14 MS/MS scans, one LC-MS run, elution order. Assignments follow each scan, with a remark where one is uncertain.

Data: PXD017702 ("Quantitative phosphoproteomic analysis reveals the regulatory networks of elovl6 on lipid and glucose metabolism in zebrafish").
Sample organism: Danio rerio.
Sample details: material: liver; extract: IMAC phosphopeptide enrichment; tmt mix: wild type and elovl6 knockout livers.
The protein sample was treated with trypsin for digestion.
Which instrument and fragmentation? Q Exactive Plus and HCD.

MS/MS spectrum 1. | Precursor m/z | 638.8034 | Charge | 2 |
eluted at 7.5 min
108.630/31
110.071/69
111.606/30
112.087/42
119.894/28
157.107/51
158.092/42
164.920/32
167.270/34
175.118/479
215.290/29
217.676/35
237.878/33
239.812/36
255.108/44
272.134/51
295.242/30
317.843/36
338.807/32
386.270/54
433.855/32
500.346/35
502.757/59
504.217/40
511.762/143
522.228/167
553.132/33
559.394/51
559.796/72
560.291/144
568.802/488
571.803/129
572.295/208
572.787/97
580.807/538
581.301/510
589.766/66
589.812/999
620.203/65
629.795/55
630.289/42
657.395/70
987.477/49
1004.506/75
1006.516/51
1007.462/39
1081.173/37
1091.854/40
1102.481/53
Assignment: [TMT6plex]-RRDS[Phospho]YDR
Confidence: 95%
Next best: nothing close
Theoretical neutral mass: 1275.5924 Da
Bonds covered: 3 of 6
Protein's organism: Danio rerio
Annotated peaks: y1 175.118, y4 620.203, b1 386.270, b3 657.395, b6 1102.481, y1-18 157.107, y1-17 158.092, y2-18 272.134, y4-98 522.228, b6-98 1004.506, b6-98^2+ 502.757, prec-98^2+ 589.812, prec-18^2+ 629.795, prec-17^2+ 630.289, R-17 immonium 112.087

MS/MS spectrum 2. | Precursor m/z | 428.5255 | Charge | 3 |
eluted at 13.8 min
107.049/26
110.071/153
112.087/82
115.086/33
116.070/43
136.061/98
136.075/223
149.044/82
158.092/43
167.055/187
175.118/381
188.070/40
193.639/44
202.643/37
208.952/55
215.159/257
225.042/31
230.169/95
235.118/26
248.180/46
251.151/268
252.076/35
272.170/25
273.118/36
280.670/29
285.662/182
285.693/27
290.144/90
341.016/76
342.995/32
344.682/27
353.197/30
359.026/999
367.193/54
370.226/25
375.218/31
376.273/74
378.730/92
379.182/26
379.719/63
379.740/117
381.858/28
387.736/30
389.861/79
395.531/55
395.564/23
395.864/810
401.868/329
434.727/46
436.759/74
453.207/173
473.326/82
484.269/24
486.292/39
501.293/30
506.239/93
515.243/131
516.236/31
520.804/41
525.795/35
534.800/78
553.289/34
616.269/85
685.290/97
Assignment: [TMT6plex]-RDS[Phospho]YYDR
Confidence: 99%
Next best: nothing close
Theoretical neutral mass: 1282.5546 Da
Bonds covered: 6 of 6
Protein's organism: Danio rerio
Annotated peaks: y1 175.118, y2 290.144, y3 453.207, y4 616.269, b1^2+ 193.639, b2 501.293, b2^2+ 251.151, y1-17 158.092, y2-17 273.118, y5-98 685.290, b2-17 484.269, b3-98^2+ 285.662, b4-98^2+ 367.193, b6-98^2+ 506.239, prec-98^3+ 395.864, R-17 immonium 112.087, Y immonium 136.075, whole tag 230.169

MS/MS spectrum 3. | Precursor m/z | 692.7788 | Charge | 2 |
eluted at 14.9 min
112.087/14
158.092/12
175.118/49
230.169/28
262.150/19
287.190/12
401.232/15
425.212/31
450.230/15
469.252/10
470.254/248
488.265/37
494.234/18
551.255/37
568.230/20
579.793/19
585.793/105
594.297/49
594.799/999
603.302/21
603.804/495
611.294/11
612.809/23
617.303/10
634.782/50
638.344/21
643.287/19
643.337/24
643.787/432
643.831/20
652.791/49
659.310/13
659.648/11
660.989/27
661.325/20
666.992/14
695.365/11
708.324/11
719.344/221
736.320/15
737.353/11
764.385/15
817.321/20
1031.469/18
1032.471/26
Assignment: [TMT6plex]-GGGS[Phospho]PAGS[Phospho]YSR
Confidence: 99%
Next best: nothing close
Theoretical neutral mass: 1383.5424 Da
Bonds covered: 7 of 10
Protein's organism: Danio rerio
Annotated peaks: y1 175.118, y2 262.150, y3 425.212, y7 817.321, b1 287.190, b3 401.232, b4 568.230, b6 736.320, y1-17 158.092, y4-98 494.234, y5-98 551.255, y7-98 719.344, b4-98 470.254, b6-98 638.344, b7-98 695.365, a6 708.324, prec-98^2+ 643.787, R-17 immonium 112.087, whole tag 230.169

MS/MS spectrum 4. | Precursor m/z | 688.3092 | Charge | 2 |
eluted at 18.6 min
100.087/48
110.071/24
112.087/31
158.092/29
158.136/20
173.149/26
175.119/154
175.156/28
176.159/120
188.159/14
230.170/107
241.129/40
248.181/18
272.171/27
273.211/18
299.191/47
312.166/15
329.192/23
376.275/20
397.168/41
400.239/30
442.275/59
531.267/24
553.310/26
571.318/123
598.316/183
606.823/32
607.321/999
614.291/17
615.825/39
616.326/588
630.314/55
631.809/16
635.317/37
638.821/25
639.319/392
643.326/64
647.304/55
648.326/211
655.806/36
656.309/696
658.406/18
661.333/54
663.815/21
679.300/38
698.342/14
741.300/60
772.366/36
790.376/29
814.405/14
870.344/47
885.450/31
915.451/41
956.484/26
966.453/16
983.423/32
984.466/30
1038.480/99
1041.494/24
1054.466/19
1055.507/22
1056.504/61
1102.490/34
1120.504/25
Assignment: [TMT6plex]-S[Phospho]TQDELAM[Oxidation]R
Confidence: 98%
Next best: nothing close
Theoretical neutral mass: 1374.6053 Da
Bonds covered: 6 of 8
Protein's organism: Danio rerio
Annotated peaks: y1 175.119, y5 635.317, b1 397.168, b4 741.300, b5 870.344, b6 983.423, b7 1054.466, y1-17 158.092, y3-64 329.192, y4-64 442.275, y5-64 571.318, y7-64 814.405, y8-64 915.451, b2-98 400.239, b4-98 643.326, b5-98 772.366, b6-98 885.450, b7-98 956.484, prec-98^2+ 639.319, prec-64^2+ 656.309, prec-18^2+ 679.300, R-17 immonium 112.087, whole tag 230.170

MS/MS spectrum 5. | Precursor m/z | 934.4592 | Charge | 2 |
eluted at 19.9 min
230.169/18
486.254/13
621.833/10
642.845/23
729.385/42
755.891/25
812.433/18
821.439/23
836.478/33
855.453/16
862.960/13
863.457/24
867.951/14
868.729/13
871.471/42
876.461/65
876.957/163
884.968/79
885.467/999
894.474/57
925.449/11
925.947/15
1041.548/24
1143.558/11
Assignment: [TMT6plex]-TAS[Phospho]RGEVESRPELQ
Confidence: 55%
Next best: [TMT6plex]-T[Phospho]ASRGEVESRPELQ (confidence 35%)
Positional isomers that this scan does not fully resolve.
Protein's organism: Danio rerio
Annotated peaks, taking the likeliest candidate: y4 486.254, y6 729.385, y10 1143.558, b8-98 1041.548, b10-98^2+ 642.845, b12-98^2+ 755.891, b13-98^2+ 812.433, prec-98^2+ 885.467, prec-18^2+ 925.449, prec-17^2+ 925.947, whole tag 230.169

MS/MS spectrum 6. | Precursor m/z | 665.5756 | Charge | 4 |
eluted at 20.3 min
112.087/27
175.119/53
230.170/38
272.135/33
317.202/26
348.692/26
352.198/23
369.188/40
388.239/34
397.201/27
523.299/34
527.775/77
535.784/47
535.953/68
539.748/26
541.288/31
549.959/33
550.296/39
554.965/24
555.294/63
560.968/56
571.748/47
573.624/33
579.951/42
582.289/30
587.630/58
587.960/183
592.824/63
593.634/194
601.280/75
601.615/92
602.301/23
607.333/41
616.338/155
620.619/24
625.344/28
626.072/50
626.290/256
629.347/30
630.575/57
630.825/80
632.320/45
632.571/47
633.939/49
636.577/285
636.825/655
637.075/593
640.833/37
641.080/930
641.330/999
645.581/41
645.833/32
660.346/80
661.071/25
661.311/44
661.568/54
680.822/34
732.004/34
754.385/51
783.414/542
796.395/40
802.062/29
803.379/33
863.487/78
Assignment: [TMT6plex]-SAPSGPMGRPS[Phospho]RDRDPYGPPPR
Confidence: 95%
Next best: nothing close
Theoretical neutral mass: 2658.2689 Da
Bonds covered: 10 of 21
Protein's organism: Danio rerio
Annotated peaks: y1 175.119, y5 523.299, y7 783.414, y9^2+ 527.775, y15^3+ 601.615, b1 317.202, b2 388.239, b5 629.347, b9^2+ 535.784, b13^2+ 803.379, b15^3+ 626.290, b18^3+ 732.004, y3-17 352.198, b13-98^2+ 754.385, prec-98^4+ 641.080, prec-18^4+ 661.071, prec-17^4+ 661.311, internal RDP 369.188, R-17 immonium 112.087, whole tag 230.170, prec-98^4+ isotope 641.330, prec-17^4+ isotope 661.568

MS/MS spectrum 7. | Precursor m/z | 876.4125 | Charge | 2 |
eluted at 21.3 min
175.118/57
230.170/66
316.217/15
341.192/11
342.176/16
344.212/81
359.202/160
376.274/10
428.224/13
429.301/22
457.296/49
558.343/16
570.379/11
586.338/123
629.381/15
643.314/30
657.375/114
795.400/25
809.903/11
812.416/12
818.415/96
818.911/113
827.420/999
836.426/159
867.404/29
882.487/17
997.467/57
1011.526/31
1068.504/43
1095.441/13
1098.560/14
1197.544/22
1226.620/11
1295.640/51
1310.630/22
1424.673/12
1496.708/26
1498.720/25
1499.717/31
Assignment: [TMT6plex]-NLEAPQESQS[Phospho]PSR
Confidence: 99%
Next best: nothing close
Theoretical neutral mass: 1750.8090 Da
Bonds covered: 10 of 12
Protein's organism: Danio rerio
Annotated peaks: y1 175.118, y3 359.202, y9 1095.441, b1 344.212, b2 457.296, b3 586.338, b4 657.375, b6 882.487, b7 1011.526, b8 1098.560, b9 1226.620, y3-18 341.192, y3-17 342.176, y4-98 428.224, y6-98 643.314, y9-98 997.467, y10-98 1068.504, y11-98 1197.544, y12-98 1310.630, b10-98 1295.640, a1 316.217, a2 429.301, a3 558.343, a4 629.381, prec-98^2+ 827.420, prec-18^2+ 867.404, whole tag 230.170

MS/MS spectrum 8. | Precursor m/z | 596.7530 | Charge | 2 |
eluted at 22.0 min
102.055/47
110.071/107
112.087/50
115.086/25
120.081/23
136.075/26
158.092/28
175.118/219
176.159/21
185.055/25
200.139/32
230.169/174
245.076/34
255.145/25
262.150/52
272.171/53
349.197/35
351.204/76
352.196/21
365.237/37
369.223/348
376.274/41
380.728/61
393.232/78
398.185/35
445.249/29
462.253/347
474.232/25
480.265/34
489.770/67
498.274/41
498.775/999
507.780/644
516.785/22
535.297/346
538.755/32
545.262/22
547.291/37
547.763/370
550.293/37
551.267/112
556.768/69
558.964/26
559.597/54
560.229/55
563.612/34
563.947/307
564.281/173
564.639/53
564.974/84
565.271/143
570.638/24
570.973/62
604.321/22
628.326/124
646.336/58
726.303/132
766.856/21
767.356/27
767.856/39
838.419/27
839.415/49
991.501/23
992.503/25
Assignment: [TMT6plex]-YS[Phospho]PS[Phospho]PPR
Confidence: 99%
Next best: nothing close
Theoretical neutral mass: 1191.4929 Da
Bonds covered: 5 of 6
Protein's organism: Danio rerio
Annotated peaks: y1 175.118, y2 272.171, y3 369.223, b1 393.232, b2 560.229, y1-17 158.092, y2-17 255.145, y3-17 352.196, y5-98 535.297, b2-98 462.253, b4-98 726.303, a1 365.237, prec-98^2+ 547.763, R-17 immonium 112.087, Y immonium 136.075, whole tag 230.169

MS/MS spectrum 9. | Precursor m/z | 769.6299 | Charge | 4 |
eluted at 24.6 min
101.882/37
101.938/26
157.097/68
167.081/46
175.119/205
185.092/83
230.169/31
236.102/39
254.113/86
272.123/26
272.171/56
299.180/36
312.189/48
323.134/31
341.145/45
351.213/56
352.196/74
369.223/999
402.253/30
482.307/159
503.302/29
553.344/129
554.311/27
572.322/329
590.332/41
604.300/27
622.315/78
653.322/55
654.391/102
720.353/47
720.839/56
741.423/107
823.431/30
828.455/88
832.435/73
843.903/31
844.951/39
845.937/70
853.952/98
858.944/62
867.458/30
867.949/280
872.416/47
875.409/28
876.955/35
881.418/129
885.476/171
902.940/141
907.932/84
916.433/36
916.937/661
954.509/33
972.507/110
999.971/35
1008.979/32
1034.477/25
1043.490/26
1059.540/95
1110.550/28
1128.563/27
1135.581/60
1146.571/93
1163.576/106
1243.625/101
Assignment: [TMT6plex]-TATSPPTS[Phospho]PRPGSGTGAPSSSGSSTAIPPR
Confidence: 75%
Next best: [TMT6plex]-TATS[Phospho]PPTSPRPGSGTGAPSSSGSSTAIPPR (confidence 10%); [TMT6plex]-TATSPPT[Phospho]SPRPGSGTGAPSSSGSSTAIPPR (confidence 10%)
Positional isomers that this scan does not fully resolve.
Protein's organism: Danio rerio
Annotated peaks, taking the likeliest candidate: y1 175.119, y2 272.171, y3 369.223, y4 482.307, y5 553.344, y6 654.391, y7 741.423, y8 828.455, y10 972.507, y11 1059.540, y12 1146.571, y13 1243.625, y13^2+ 622.315, b2 402.253, b3 503.302, b4 590.332, b10^2+ 653.322, b16^2+ 881.418, b17^2+ 916.937, b19^2+ 1008.979, y3-18 351.213, y3-17 352.196, y9-18 867.458, y12-18 1128.563, b4-18 572.322, b8-98 954.509, b8-18 1034.477, b15-18^2+ 843.903, b16-98^2+ 832.435, b16-18^2+ 872.416, b17-98^2+ 867.949, b17-18^2+ 907.932, b19-18^2+ 999.971, b20-18^2+ 1043.490, internal SP-28 157.097, internal SP-18 167.081, internal SP 185.092, internal PSS-18 254.113, internal PSS 272.123, whole tag 230.169

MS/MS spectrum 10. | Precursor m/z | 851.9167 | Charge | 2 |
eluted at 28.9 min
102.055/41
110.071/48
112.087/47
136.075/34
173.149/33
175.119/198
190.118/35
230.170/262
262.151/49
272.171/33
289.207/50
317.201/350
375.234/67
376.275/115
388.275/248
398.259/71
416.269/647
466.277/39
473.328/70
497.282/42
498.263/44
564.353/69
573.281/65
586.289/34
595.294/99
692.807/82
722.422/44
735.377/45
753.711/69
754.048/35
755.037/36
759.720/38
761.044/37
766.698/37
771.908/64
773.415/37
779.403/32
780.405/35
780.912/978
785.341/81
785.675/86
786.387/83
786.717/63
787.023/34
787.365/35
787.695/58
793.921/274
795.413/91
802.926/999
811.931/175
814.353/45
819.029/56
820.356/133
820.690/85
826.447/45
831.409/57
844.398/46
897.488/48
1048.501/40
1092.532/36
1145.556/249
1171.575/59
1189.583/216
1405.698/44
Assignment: [TMT6plex]-SVPPSEAYTS[Phospho]LSR
Confidence: 70%
Next best: [TMT6plex]-SVPPSEAYT[Phospho]SLSR (confidence 30%)
Positional isomers that this scan does not fully resolve.
Protein's organism: Danio rerio
Annotated peaks, taking the likeliest candidate: y1 175.119, y2 262.151, y3 375.234, b1 317.201, b2 416.269, b6 826.447, b7 897.488, y7-98 779.403, y10-98 1092.532, y11-98 1189.583, y11-98^2+ 595.294, b2-18 398.259, a1 289.207, a2 388.275, prec-98^2+ 802.926, E immonium 102.055, R-17 immonium 112.087, Y immonium 136.075, whole tag 230.170

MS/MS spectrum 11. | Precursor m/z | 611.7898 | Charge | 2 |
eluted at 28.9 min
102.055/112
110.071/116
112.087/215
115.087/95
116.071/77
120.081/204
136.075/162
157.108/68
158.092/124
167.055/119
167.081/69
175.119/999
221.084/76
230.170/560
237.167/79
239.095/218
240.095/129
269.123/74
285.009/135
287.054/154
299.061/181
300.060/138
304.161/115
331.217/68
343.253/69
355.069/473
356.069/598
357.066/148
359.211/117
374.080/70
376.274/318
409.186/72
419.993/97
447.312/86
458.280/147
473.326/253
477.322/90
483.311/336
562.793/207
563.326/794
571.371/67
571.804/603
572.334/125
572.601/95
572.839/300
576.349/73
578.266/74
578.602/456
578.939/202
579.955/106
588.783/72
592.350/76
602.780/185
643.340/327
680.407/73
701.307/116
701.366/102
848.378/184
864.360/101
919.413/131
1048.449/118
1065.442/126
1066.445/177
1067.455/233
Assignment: [TMT6plex]-EVY[Phospho]FAER
Confidence: 99%
Next best: nothing close
Theoretical neutral mass: 1221.5634 Da
Bonds covered: 6 of 6
Protein's organism: Danio rerio
Annotated peaks: y1 175.119, y2 304.161, y6 864.360, b1 359.211, b2 458.280, b3 701.307, b4 848.378, b5 919.413, b6 1048.449, y1-18 157.108, y1-17 158.092, a1 331.217, prec-98^2+ 562.793, prec-18^2+ 602.780, E immonium 102.055, R-17 immonium 112.087, F immonium 120.081, Y immonium 136.075, whole tag 230.170

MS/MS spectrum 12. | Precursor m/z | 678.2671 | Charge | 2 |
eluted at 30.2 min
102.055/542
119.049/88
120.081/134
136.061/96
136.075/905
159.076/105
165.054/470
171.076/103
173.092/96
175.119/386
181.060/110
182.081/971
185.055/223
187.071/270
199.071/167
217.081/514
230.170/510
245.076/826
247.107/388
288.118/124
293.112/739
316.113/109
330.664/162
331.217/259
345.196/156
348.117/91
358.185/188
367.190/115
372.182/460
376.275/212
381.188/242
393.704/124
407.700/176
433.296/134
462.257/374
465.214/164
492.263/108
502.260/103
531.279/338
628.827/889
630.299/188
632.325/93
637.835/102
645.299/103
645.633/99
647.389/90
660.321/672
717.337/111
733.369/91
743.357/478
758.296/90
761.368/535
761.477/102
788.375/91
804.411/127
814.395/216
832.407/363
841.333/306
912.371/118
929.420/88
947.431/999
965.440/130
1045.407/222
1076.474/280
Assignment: [TMT6plex]-TMS[Phospho]ETADEY
Confidence: 99%
Next best: nothing close
Theoretical neutral mass: 1354.5203 Da
Bonds covered: 5 of 8
Protein's organism: Danio rerio
Annotated peaks: y1 182.081, b1 331.217, b2 462.257, b4 758.296, b7 1045.407, y2-18 293.112, b3-98 531.279, b4-98 660.321, b5-98 761.368, b5-18 841.333, b6-98 832.407, b6-18 912.371, b7-98 947.431, b8-98 1076.474, internal AD-28 159.076, internal TA 173.092, internal AD 187.071, internal DE-28 217.081, internal DE 245.076, internal TAD 288.118, internal ADE 316.113, E immonium 102.055, Y immonium 136.075, whole tag 230.170

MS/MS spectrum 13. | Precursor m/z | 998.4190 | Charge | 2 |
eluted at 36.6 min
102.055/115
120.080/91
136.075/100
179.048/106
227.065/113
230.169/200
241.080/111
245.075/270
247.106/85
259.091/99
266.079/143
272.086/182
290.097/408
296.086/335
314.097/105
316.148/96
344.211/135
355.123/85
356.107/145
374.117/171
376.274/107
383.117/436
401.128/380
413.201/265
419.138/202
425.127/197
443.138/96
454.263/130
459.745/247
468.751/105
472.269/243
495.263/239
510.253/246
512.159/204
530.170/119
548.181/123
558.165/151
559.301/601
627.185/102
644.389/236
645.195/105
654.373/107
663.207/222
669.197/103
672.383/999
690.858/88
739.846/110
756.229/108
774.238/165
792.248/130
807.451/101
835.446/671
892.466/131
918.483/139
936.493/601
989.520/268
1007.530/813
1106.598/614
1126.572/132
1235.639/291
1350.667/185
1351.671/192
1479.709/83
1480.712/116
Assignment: [TMT6plex]-NQSIYTAVEDEES[Phospho]DS
Confidence: 60%
Next best: [TMT6plex]-NQSIYTAVEDEESDS[Phospho] (confidence 40%)
Positional isomers that this scan does not fully resolve.
Protein's organism: Danio rerio
Annotated peaks, taking the likeliest candidate: b1 344.211, b2 472.269, b3 559.301, b4 672.383, b5 835.446, b6 936.493, b7 1007.530, b8 1106.598, b9 1235.639, b10 1350.667, b11 1479.709, y3-98 290.097, y4-98 419.138, y5-98 548.181, y6-98 663.207, y7-98 792.248, b2-18 454.263, b4-18 654.373, b6-18 918.483, b7-18 989.520, a4 644.389, a5 807.451, internal ED-18 227.065, internal EE-18 241.080, internal ED 245.075, internal EE 259.091, internal EDE-18 356.107, internal EDE 374.117, E immonium 102.055, Y immonium 136.075, whole tag 230.169, b10 isotope 1351.671, b11 isotope 1480.712

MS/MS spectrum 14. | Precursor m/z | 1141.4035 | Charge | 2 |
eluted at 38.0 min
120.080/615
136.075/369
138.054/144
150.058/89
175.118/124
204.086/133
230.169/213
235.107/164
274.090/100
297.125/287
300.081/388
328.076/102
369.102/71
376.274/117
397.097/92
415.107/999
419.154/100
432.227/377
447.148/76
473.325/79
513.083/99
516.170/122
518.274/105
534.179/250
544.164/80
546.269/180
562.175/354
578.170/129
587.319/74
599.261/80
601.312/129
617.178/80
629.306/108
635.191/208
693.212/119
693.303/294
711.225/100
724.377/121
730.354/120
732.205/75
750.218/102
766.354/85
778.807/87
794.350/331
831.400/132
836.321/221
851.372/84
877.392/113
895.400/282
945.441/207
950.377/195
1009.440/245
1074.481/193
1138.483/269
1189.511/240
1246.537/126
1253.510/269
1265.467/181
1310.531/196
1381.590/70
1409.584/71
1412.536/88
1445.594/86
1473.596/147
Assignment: [TMT6plex]-SDNM[Oxidation]TTNEDGYDS[Phospho]DDFM
Confidence: 98%
Next best: nothing close
Theoretical neutral mass: 2280.7915 Da
Bonds covered: 12 of 16
Protein's organism: Danio rerio
Annotated peaks: y1 150.058, y2 297.125, b2 432.227, b3 546.269, b4 693.303, b5 794.350, b6 895.400, b7 1009.440, b8 1138.483, b9 1253.510, b10 1310.531, b11 1473.596, y6-98 711.225, b4-64 629.306, b5-64 730.354, b6-64 831.400, b6-18 877.392, b7-64 945.441, b8-64 1074.481, b9-64 1189.511, b10-64 1246.537, a3 518.274, a5 766.354, a11 1445.594, internal DS[Phospho]DD 513.083, F immonium 120.080, Y immonium 136.075, whole tag 230.169